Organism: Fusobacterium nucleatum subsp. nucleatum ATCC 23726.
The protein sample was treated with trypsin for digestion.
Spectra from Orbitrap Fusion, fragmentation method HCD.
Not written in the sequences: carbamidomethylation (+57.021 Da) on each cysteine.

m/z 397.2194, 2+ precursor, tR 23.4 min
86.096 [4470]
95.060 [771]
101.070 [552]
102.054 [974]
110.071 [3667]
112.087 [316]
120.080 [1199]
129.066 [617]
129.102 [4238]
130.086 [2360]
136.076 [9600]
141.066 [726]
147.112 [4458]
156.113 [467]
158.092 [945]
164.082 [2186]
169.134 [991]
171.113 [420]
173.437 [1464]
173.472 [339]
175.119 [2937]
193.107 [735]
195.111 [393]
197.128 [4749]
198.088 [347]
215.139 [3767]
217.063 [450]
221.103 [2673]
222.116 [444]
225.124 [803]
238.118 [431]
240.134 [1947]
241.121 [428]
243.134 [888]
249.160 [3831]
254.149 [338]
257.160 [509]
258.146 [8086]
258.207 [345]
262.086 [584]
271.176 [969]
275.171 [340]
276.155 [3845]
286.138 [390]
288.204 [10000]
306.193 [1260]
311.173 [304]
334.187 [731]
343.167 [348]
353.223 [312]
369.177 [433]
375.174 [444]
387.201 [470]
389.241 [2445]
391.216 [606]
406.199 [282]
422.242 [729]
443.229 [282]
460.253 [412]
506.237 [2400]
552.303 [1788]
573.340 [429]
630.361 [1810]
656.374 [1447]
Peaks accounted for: y1 +R = 175.119, y2 +L = 288.204, y4 +GD = 460.253, y5 +I = 573.340, y6 +G = 630.361, b1 +[+26.0157]-H = 164.082, b2 +G = 221.103, b3 +I = 334.187, b4 +G = 391.216, b5 +D = 506.237, y1-NH3 = 158.092, y2-NH3 = 271.176, y4-NH3 = 443.229, y4-NH3++ = 222.116, a2 = 193.107, a3 = 306.193, internal IGD = 286.138, immonium L/I = 86.096, immonium H = 110.071, immonium R-NH3 = 112.087
Best candidate: [+26.0157]-HGIGDLR
Chance of being right: 80%